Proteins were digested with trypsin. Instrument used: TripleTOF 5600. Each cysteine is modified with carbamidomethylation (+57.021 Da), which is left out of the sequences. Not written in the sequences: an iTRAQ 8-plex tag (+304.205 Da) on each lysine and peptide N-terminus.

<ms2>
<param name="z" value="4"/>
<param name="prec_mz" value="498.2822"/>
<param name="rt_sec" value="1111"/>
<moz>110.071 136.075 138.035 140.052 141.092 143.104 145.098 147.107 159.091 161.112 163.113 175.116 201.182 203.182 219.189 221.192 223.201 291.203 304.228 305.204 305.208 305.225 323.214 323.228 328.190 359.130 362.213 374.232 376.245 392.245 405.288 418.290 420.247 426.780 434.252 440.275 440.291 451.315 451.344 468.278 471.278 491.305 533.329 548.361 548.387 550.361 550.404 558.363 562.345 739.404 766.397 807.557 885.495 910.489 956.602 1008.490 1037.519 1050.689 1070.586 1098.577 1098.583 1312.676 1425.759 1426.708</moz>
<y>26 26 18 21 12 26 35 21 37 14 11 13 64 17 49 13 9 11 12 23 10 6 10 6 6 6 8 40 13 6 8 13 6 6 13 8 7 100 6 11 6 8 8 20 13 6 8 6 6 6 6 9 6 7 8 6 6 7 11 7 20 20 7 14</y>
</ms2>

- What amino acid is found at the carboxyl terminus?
  The residue is lysine (K).

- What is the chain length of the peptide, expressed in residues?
  Number of residues: 11.

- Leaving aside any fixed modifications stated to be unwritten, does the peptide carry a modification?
  No.

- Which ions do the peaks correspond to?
  - 136.075: Y immonium
- 305.208: tag ion
- 440.275: a1
- 451.315: y1
- 468.278: b1
- 1070.586: a6
- 1098.583: b6
- 1312.676: b8
- 1426.708: b9

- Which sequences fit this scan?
  YFRPTEVDNLK, probability 99%